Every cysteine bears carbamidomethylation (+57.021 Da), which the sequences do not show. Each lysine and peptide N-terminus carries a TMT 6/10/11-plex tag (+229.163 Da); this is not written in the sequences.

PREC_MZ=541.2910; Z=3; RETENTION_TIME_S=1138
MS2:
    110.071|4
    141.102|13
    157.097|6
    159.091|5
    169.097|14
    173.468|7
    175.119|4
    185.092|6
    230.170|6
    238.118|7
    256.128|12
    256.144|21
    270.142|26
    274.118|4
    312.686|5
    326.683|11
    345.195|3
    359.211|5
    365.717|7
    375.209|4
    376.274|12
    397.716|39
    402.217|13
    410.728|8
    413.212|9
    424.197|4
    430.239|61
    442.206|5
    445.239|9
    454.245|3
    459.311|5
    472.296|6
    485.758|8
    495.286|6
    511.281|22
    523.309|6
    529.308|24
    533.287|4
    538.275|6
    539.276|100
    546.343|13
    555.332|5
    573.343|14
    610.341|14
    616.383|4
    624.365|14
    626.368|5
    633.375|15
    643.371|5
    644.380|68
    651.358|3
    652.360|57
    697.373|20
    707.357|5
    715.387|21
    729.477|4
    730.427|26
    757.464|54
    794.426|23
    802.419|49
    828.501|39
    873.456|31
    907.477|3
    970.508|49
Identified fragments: imm H 110.07, int. PA-CO 141.10, imm W 159.09, int. PA 169.10, y(1) 175.12, cleaved tag 230.17, int. PAS-H2O 238.12, int. PAS 256.13, b(3)(2+) 270.14, int. SW 274.12, b(4)(2+) 326.68, b(1) 345.20, b(5)(2+) 375.21, b(2) 402.22, b(6)(2+) 410.73, y(4)-NH3 413.21, y(4) 430.24, int. PASW 442.21, b(7)-H2O(2+) 445.24, b(7)(2+) 454.25, y(9)(2+) 485.76, a(3) 511.28, y(5) 529.31, b(8)-H2O(2+) 538.28, b(3) 539.28, a(4) 624.37, b(4) 652.36, y(6)-H2O 697.37, y(6) 715.39, y(7) 802.42, y(8) 873.46, b(7) 907.48, y(9) 970.51
Sequence: DGHLPASWVPTGR
Confidence: 99%
Elemental formula: C70[13C]4H113N20[15N]O20 | Monoisotopic mass: 1620.8575 Da | Cleavages seen: 10 of 12 | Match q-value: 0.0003 | Neutral mass: 1620.851 Da

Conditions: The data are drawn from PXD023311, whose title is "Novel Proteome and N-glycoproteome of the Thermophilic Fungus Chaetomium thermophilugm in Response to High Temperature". organism=Thermochaetoides thermophila. Recorded for this sample: strain: CGMCC 3.17990; material: mycelium; medium: CCM medium; time: 3 days growth; temperature: 30, 50 and 55 °C mixed in one TMT set; fraction: 11. The digestion used trypsin. Mass spectrometer: Q Exactive Plus. Fragmentation method: HCD.